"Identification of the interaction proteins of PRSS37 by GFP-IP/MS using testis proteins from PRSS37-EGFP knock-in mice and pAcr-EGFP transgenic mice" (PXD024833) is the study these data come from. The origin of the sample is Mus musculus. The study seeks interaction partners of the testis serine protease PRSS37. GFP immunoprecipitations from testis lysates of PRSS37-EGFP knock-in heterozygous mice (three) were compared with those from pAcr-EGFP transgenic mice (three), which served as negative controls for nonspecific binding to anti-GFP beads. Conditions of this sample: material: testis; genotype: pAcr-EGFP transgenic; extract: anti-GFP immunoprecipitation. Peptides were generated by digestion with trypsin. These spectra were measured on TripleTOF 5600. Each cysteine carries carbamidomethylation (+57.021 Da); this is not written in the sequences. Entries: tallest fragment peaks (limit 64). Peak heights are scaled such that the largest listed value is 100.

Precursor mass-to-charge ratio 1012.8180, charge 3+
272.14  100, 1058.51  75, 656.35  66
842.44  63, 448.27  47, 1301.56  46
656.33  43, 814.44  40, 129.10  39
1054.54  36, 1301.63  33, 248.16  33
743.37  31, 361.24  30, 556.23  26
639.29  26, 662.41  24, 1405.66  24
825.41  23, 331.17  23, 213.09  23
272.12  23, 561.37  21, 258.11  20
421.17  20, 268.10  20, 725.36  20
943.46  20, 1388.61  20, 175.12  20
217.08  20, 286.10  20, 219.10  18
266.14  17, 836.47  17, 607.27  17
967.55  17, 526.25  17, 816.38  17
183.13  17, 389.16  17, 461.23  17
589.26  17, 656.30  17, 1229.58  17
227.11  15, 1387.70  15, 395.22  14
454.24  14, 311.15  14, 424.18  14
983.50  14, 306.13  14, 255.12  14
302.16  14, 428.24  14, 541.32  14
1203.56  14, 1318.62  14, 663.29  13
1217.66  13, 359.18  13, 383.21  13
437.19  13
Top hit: RDGVLDSVTDQDSKDSTYSMSSTLSLTK
Match probability: 99%
Elemental formula: C124H206N34O52S
Precursor error: +2.7 ppm
Intensity explained: 52%
Cleavages seen: 15 of 27
Measured neutral mass: 3035.432 Da
Annotation:
272.14  100 <b2>, 1058.51  75 <b10>, 656.35  66 <none>
842.44  63 <b8>, 448.27  47 <y4>, 1301.56  46 <none>
656.33  43 <b6>, 814.44  40 <a8>, 129.10  39 <none>
1054.54  36 <y10>, 1301.63  33 <y12-NH3>, 248.16  33 <y2>
743.37  31 <b7>, 361.24  30 <y3>, 556.23  26 <none>
639.29  26 <b6-NH3>, 662.41  24 <y6>, 1405.66  24 <y13>
825.41  23 <b8-NH3>, 331.17  23 <none>, 213.09  23 <none>
272.12  23 <int. DGV>, 561.37  21 <none>, 258.11  20 <none>
421.17  20 <none>, 268.10  20 <none>, 725.36  20 <b7-H2O>
943.46  20 <b9>, 1388.61  20 <b13>, 175.12  20 <none>
217.08  20 <int. TD>, 286.10  20 <none>, 219.10  18 <none>
266.14  17 <none>, 836.47  17 <y8>, 607.27  17 <none>
967.55  17 <none>, 526.25  17 <none>, 816.38  17 <b15^2+>
183.13  17 <none>, 389.16  17 <none>, 461.23  17 <none>
589.26  17 <none>, 656.30  17 <none>, 1229.58  17 <none>
227.11  15 <none>, 1387.70  15 <y13-H2O>, 395.22  14 <none>
454.24  14 <none>, 311.15  14 <b3-H2O>, 424.18  14 <none>
983.50  14 <none>, 306.13  14 <none>, 255.12  14 <none>
302.16  14 <none>, 428.24  14 <none>, 541.32  14 <b5>
1203.56  14 <none>, 1318.62  14 <none>, 663.29  13 <none>
1217.66  13 <none>, 359.18  13 <none>, 383.21  13 <none>
437.19  13 <none>